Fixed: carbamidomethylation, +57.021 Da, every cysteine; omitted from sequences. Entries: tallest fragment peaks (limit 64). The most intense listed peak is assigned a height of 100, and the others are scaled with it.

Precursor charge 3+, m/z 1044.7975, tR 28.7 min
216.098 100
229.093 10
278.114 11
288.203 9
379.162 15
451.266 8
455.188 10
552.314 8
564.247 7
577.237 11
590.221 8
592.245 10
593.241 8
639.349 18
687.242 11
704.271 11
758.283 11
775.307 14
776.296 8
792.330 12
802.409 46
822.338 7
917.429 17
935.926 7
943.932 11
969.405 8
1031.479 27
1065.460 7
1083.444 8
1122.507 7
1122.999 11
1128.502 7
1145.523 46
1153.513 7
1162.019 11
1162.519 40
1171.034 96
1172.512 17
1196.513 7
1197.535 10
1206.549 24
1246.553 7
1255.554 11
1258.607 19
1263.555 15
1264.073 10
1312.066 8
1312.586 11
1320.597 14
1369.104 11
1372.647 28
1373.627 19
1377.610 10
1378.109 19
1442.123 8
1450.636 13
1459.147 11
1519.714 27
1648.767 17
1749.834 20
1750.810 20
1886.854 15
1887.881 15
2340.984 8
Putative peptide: SQYNNNAPNNEHTEFNLNNDYSTYIR (prob. 99%)
Calculated mass: 3131.3605 Da; Error: +3.2 ppm; Explained intensity: 78%; Neutral mass: 3131.371 Da; Specificity: one end was not made by the enzyme; Residues whose order the peaks leave open: S1-Q2, N9-E11, I25-R26
Peak annotations:
216.098  b(2)+
229.093  NN internal
278.114  YN internal
288.203  y(2)+
379.162  b(3)+
451.266  y(3)+
455.188  PNNE internal
552.314  y(4)+
590.221  b(5)-NH3+
592.245  PNNEH internal
639.349  y(5)+
704.271  b(6)-NH3+
775.307  b(7)-NH3+
792.330  b(7)+
802.409  y(6)+
917.429  y(7)+
943.932  y(15)++
1031.479  y(8)+
1122.507  y(18)++
1122.999  y(18)++ M+1
1128.502  y(9)-NH3+
1145.523  y(9)+
1162.019  y(19)-H2O++
1162.519  y(19)-NH3++
1171.034  y(19)++
1197.535  y(20)-H2O++
1206.549  y(20)++
1258.607  y(10)+
1263.555  y(21)++
1312.066  y(22)-NH3++
1320.597  y(22)++
1369.104  y(23)-NH3++
1372.647  y(11)+
1377.610  y(23)++
1378.109  y(23)++ M+1
1450.636  y(24)-NH3++
1459.147  y(24)++
1519.714  y(12)+
1648.767  y(13)+
1749.834  y(14)+
1886.854  y(15)+

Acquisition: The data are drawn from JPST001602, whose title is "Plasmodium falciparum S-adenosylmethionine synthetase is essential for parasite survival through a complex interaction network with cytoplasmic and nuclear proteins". Peptides were produced with trypsin as the protease. Precursor fragmentation: HCD.